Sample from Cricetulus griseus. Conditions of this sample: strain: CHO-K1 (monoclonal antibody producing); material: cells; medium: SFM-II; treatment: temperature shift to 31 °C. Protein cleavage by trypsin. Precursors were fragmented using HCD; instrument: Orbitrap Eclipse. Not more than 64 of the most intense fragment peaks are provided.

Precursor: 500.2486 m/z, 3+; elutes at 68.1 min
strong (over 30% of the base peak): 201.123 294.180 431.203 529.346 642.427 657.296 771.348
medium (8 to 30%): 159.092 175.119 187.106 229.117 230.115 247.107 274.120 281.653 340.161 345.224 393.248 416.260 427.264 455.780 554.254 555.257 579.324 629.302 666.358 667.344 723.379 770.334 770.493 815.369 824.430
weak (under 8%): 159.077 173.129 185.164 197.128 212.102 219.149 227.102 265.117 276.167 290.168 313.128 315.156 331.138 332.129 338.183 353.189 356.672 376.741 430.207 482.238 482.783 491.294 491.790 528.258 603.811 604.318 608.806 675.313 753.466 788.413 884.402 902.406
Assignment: EYRPETGSWVFK (prob. 99%)
Modified residues: none | Chemical formula: C70H99N17O20 | Precursor error: -0.8 ppm | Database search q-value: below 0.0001 | Precursor neutral mass: 1497.724 Da
Fragment ions:
ion	m/z
imm. W	159.092
y3^2	197.128
a2	265.117
y2-18	276.167
y4-17^2	281.653
y4^2	290.168
y2	294.180
internal-GSW-18	313.128
internal-GSW	331.138
y6-18^2	353.189
y3	393.248
internal-GSWV	430.207
b3-18	431.203
b4-18	528.258
y4	579.324
y10^2	603.811
y10^2 iso1	604.318
b5-18	657.296
y5	666.358
b5	675.313
y6	723.379
b7-18	815.369
y7	824.430
b8-18	902.406